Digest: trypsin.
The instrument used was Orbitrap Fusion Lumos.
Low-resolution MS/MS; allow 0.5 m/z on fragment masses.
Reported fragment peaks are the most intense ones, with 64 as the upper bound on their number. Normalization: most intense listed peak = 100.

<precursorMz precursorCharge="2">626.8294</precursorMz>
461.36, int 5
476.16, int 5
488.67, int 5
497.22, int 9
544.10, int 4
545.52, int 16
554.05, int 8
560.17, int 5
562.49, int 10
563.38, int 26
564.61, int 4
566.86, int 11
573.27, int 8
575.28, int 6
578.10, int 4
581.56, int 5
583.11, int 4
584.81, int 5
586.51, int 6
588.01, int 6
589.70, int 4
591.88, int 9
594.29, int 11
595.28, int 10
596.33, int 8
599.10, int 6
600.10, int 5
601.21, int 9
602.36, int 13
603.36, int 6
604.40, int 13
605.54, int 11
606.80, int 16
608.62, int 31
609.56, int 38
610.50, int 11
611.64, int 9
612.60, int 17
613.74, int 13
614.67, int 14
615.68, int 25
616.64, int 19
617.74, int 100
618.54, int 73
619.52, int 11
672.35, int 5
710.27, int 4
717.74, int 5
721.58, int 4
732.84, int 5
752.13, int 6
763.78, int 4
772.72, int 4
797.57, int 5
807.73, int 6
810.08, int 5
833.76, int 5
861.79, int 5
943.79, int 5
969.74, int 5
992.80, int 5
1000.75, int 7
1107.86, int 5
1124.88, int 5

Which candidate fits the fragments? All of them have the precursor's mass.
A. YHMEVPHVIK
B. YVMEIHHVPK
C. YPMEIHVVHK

YPMEIHVVHK, candidate C.

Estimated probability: 0.98
Peak assignments: 617.74 = precursor-18(2+), 545.52 = y9(2+), 602.36 = y5-17, 603.36 = y5-17 isotope